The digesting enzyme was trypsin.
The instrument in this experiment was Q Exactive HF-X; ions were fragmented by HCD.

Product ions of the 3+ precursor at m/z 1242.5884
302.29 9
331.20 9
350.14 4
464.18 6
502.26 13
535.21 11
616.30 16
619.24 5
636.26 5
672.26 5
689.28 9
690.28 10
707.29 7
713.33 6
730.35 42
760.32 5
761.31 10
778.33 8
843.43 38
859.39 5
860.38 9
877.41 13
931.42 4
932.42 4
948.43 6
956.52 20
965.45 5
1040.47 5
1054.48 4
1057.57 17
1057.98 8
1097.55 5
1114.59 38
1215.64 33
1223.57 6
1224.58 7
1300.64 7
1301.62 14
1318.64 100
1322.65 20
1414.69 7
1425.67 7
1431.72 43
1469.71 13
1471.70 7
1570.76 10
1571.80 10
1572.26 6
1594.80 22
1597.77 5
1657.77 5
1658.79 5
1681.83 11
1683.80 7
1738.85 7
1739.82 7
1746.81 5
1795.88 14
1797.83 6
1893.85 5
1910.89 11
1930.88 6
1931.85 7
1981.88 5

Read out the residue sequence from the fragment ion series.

The precursor appears at m/z 1242.5884 with charge 3+; its neutral mass is 3724.743 Da.

Take water plus a proton (19.018) as the start and read the y series from the C-terminus:
y? 331.20: +312.18 = unidentified residues
y? 502.26: +171.06 = a mass that would fit G + N
y? 616.30: +114.04 = N
y? 730.35: +114.05 = N
y? 843.43: +113.08 = L/I
y? 956.52: +113.09 = L/I
y? 1057.57: +101.05 = T
y? 1114.59: +57.02 = G
y? 1215.64: +101.05 = T
y? 1318.64: +103.00 = C
y? 1431.72: +113.08 = L/I
y? 1594.80: +163.08 = Y
y? 1681.83: +87.03 = S
y? 1738.85: +57.02 = G
y? 1795.88: +57.03 = G
y? 1910.89: +115.01 = D
Remaining mass between the last y ion and MH+: 1814.86 = unidentified residues

b series, N-terminal residue first, counted from a proton (1.007):
b? 350.14: +349.13 = a mass that would fit W + Y
b? 464.18: +114.04 = N
b? 535.21: +71.03 = A
b? 636.26: +101.05 = T
b? 707.29: +71.03 = A
b? 778.33: +71.04 = A
b? 877.41: +99.08 = V
b? 948.43: +71.02 = A
b? 1223.57: +275.14 = a mass that would fit F + Q, or K + M(+15.99)
b? 1322.65: +99.08 = V
b? 1469.71: +147.06 = F
b? 1570.76: +101.05 = T
b? 1930.88: +360.12 = unidentified residues

From b 1570.76, y 1910.89 and the neutral mass: 245.11 = unidentified residues

So far the sequence reads {349.13}NATAAVA{275.14}VFT{245.11}DGGSYLCTGTLLNN{171.06}{312.18}, with masses in place of the unread parts. Any L could be I.

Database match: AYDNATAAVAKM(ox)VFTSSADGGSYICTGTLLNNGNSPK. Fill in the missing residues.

349.13: AYD, 349.127 by calculation
275.14: KM(ox), 275.130 by calculation
245.11: SSA, 245.101 by calculation
171.06: GN, 171.064 by calculation
312.18: SPK, 312.180 by calculation
The whole peptide comes to 3724.735 Da, against 3724.743 measured.

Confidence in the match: 99%
What each peak is: y3 (331.20), y5 (502.26), y6 (616.30), y7 (730.35), y8 (843.43), y9 (956.52), y10 (1057.57), y11 (1114.59), y12 (1215.64), y13 (1318.64), y14 (1431.72), y15 (1594.80), y16 (1681.83), y17 (1738.85), y18 (1795.88), y19 (1910.89), b3 (350.14), b4 (464.18), b5 (535.21), b6 (636.26), b7 (707.29), b8 (778.33), b9 (877.41), b10 (948.43), b12 (1223.57), b13 (1322.65), b14 (1469.71), b15 (1570.76), b19 (1930.88), y7-NH3 (713.33), y11-NH3 (1097.55), y13-H2O (1300.64), y13-NH3 (1301.62), y14-NH3 (1414.69), y19-NH3 (1893.85), b6-NH3 (619.24), b7-H2O (689.28), b7-NH3 (690.28), b8-H2O (760.32), b8-NH3 (761.31), b9-H2O (859.39), b9-NH3 (860.38), b10-NH3 (931.42), b18-H2O (1797.83), b22-NH3^2 (1057.98), b10-NH3 isotope (932.42), b12 isotope (1224.58)